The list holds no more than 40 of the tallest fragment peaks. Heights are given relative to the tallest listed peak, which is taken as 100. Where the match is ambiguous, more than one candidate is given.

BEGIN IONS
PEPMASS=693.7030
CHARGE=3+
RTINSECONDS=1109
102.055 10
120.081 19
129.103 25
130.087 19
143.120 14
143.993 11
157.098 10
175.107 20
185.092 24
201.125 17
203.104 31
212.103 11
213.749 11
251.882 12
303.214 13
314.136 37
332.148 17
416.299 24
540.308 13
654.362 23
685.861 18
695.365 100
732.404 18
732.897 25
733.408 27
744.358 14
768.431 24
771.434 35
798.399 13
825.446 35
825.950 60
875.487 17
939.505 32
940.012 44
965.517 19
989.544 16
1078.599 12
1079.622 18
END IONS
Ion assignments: 303.214: y2 +KR; 771.434: y6; 965.517: y8 +GH; 1078.599: y9 +I; 732.404: y13^2+; 203.104: b2 +TT; 332.148: b3 +E; 185.092: b2-H2O; 314.136: b3-H2O; 175.107: a2; 102.055: Imm-E
Peptide candidates:
* TTEVNASAVQIGHPIEEKR (prob. 90%)
Chemical formula: C88H147N27O31
Calculated monoisotopic mass: 2078.0756 Da
Precursor error: +5.5 ppm
Intensity explained: 27%
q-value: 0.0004
Measured neutral mass: 2078.087 Da
Residues whose order the peaks leave open: V4-A6, S7-Q10, G12-H13, P14-E17, K18-R19

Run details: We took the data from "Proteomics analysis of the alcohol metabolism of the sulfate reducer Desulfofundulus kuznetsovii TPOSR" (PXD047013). Organism(s): Desulfofundulus sp. TPOSR. Recorded for this sample: strain: TPOSR (DSM 110707); genome: GCF_011393055.1; material: cells; treatment: lactate (20 mM) as electron donor; time: mid-exponential phase. The peptides result from digestion with trypsin. MS/MS on Orbitrap Exploris 480, fragmentation by HCD.